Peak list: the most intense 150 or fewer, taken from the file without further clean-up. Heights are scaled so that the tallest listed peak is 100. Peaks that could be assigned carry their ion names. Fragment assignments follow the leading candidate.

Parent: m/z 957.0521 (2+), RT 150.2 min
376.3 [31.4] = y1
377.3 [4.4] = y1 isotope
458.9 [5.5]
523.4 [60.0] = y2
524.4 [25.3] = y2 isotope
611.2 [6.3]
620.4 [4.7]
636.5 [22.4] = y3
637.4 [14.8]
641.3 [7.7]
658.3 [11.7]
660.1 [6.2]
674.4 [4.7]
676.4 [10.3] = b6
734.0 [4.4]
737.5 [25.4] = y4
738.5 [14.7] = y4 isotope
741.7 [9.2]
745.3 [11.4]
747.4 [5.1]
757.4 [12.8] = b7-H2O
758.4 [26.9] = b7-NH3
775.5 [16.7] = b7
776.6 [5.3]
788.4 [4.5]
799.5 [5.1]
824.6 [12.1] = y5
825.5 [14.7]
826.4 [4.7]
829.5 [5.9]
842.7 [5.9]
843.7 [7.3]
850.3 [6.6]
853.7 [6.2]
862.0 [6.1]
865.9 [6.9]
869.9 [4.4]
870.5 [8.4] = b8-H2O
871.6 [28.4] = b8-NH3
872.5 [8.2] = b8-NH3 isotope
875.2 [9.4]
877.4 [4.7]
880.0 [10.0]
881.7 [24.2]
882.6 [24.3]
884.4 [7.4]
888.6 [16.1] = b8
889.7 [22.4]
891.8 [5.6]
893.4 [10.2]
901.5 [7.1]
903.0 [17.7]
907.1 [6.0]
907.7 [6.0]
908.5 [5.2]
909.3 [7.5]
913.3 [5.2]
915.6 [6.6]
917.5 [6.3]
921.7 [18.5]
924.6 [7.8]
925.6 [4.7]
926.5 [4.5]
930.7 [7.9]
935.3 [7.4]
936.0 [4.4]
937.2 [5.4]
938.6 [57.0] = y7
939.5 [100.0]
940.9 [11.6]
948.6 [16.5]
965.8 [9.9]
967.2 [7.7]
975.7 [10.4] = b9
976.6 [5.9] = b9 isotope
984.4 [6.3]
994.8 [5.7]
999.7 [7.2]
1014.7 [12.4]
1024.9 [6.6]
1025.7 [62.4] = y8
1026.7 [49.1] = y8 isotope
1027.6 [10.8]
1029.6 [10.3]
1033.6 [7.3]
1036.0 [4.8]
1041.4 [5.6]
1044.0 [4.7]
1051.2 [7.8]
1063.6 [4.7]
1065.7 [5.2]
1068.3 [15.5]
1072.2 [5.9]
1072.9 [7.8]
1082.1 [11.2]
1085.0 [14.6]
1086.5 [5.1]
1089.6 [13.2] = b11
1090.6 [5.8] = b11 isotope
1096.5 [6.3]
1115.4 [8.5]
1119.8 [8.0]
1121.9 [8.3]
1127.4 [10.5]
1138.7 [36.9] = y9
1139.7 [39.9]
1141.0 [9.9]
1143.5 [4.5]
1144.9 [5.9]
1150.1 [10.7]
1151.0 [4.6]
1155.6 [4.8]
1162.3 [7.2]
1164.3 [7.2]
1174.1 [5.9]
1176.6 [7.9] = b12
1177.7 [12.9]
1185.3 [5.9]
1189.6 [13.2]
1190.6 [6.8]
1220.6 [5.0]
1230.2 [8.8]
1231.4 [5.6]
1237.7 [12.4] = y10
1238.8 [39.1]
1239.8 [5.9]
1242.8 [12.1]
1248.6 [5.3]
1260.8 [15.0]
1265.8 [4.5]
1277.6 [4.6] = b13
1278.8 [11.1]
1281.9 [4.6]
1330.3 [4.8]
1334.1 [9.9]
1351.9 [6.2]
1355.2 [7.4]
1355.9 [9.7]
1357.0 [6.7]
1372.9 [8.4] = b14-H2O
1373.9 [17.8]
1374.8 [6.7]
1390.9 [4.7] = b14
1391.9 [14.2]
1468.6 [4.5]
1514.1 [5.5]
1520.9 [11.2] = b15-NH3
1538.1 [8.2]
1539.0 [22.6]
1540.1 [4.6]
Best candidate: TLFSNIVLSGGSTLFK(tmt)
Confidence in the match: near certain
Modifications: a TMT 6/10/11-plex tag on K16 | Formula: C86[13C]4H146N19[15N]O25 | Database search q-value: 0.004 | From protein: Alpha-centractin (ACTR1A, P61163) | Protein positions: 293-308 | Protein's organism: Homo sapiens | Neutral mass: 1912.090 Da

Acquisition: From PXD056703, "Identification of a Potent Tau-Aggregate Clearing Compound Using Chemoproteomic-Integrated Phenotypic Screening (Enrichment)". Species of origin: Homo sapiens. The sample: strain: SH-SY5Y; material: cell lysate; extract: streptavidin enrichment of probe-labelled proteins. Cleavage enzyme: trypsin. Setup: Orbitrap Fusion Lumos, CID. MS2 resolution: low (0.5 m/z tolerance).